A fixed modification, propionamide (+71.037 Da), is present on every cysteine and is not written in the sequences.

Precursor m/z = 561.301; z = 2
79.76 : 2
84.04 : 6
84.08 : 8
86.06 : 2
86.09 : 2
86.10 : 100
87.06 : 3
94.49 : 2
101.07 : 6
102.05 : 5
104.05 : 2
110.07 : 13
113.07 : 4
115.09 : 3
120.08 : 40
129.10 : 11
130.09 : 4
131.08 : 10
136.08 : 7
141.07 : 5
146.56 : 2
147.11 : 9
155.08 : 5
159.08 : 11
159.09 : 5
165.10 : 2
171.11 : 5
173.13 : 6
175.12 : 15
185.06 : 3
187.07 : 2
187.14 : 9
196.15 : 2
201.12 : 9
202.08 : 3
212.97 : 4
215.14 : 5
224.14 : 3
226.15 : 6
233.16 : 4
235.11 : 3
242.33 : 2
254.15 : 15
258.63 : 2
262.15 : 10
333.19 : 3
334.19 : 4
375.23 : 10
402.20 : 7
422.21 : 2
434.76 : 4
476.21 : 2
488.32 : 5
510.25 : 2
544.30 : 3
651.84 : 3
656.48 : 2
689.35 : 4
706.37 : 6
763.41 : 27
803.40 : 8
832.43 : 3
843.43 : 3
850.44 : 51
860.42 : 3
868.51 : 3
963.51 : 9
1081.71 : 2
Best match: GTLSGW[+31.9898]ILSR
Assignment confidence: 0.90
Calculated mass: 1120.5877 Da; Share of listed intensity explained: 57%; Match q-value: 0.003; Species: Bos taurus; Observed mass: 1120.587 Da; Order not shown by the fragments: G1-T2, G5-W6
Ions assigned:
175.12,y1
262.15,y2
375.23,y3
488.32,y4
763.41,y6
850.44,y7
963.51,y8
159.08,b2
832.43,y7-H2O
141.07,b2-H2O
254.15,b3-H2O
131.08,a2
173.13,internal-LS-CO
187.14,internal-TL-CO
201.12,internal-LS
215.14,internal-TL
476.21,internal-LSGW[+31.9898]
86.10,immonium L/I
159.09,immonium W

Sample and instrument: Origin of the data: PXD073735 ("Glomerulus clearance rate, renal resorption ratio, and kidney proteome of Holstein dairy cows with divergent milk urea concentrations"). Sample from Bos taurus. Protease used: trypsin. The mass spectrometer used for acquisition was Q Exactive HF.